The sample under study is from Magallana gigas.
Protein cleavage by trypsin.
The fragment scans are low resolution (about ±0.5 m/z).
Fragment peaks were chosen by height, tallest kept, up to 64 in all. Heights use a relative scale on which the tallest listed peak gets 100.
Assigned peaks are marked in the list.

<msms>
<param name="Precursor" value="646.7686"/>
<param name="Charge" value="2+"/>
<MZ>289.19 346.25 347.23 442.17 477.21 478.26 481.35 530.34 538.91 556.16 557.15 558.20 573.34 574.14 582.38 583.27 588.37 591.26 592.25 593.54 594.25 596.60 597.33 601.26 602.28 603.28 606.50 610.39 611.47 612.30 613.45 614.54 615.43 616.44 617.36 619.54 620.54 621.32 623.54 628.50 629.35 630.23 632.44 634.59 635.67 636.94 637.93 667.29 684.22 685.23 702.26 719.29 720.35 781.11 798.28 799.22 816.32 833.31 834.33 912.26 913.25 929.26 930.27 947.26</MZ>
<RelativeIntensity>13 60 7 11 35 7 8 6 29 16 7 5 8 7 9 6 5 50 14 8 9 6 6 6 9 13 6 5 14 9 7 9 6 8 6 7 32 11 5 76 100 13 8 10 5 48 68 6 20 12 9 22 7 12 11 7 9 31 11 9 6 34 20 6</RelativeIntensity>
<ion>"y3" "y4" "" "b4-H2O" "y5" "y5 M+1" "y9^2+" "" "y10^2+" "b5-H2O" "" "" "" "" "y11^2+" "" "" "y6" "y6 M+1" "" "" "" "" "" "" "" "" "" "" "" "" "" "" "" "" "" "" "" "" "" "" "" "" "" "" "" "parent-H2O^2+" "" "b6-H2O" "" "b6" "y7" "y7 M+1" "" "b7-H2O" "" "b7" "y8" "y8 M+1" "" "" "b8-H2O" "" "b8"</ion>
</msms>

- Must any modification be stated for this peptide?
  No reportable modification.

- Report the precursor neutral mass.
  A neutral mass of 1291.523 Da follows from (m/z − 1.00728) × 2.

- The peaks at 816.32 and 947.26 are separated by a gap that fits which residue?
  The two peaks differ by 130.94; this matches methionine (M), residue mass 131.04.

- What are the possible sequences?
  #1 ESDQNQNMGGGR: near certain

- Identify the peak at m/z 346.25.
  It is y4 at m/z 346.25: the last 4 residues (GGGR), charge 1+.